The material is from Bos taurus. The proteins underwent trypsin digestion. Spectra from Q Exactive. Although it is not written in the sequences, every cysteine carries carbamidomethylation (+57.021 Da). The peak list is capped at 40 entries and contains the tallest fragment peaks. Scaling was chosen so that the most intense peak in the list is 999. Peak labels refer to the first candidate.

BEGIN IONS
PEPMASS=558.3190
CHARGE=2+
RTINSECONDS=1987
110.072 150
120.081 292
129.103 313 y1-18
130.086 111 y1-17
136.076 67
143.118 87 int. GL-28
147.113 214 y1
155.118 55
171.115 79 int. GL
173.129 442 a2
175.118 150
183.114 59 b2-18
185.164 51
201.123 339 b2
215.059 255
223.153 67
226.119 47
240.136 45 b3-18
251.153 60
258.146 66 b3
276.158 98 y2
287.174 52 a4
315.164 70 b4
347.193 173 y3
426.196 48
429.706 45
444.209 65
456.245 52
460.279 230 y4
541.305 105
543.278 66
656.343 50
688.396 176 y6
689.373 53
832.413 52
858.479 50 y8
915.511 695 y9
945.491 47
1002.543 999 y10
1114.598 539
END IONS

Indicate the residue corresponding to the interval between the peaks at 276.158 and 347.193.
For a gap of 71.035, the match is alanine (A), with residue mass 71.037.

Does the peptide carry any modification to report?
None.

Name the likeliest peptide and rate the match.
ISGGLEVLAEK
Confidence: 99%

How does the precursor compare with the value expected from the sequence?
Against the calculated m/z of 558.3190, the error is +0.1 ppm.

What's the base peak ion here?
m/z 1002.543 = y10; the last 10 residues (SGGLEVLAEK), charge 1+.